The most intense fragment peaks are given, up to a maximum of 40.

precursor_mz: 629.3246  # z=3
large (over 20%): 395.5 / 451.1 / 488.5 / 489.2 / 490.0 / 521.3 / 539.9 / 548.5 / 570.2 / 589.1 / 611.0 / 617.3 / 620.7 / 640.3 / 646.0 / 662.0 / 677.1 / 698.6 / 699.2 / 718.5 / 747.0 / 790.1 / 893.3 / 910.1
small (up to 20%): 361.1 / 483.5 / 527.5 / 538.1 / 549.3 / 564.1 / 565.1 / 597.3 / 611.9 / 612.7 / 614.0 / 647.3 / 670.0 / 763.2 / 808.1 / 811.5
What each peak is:
| m/z | ion |
|---|---|
| 361.1 | y3 +DAR |
| 589.1 | y5 +VE |
| 646.0 | y6 +G |
| 747.0 | y7 +T |
| 910.1 | y8 +Y |
| 548.5 | y9^2 +W |
| 677.1 | b4 |
| 790.1 | b5 +L |
| 570.2 | b7^2 +WY |
| 620.7 | b8^2 +T |
| 698.6 | b10^2 +GV |
| 763.2 | b11^2 +E |
Matches:
- [TMTpro]-SGEVLWYTGVEDAR - 99%
Theoretical neutral mass: 1884.9542 Da
Precursor error: -1.2 ppm
Matched intensity: 36%
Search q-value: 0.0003
Protein: Tail sheath protein (9.1, B6V2P4)
Location: 51-64
Neutral mass: 1884.952 Da
Order not fixed by the main ion series: S1-V4, D12-R14

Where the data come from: The biological material was derived from Bacillus phage SPO1. Infected lysate plus ligand (200 µM) heated 48–58 °C; soluble fraction reduced, alkylated, precipitated, trypsin/LysC digested, TMTpro 16-plex labelled, pooled, high-pH fractionated (6); Orbitrap Eclipse with FAIMS, 180-min nanoLC, SPS-MS3 quantification. enzyme=trypsin. Peptides were fragmented with CID and the spectra were recorded on Orbitrap Eclipse. Fragment tolerance: 0.5 m/z.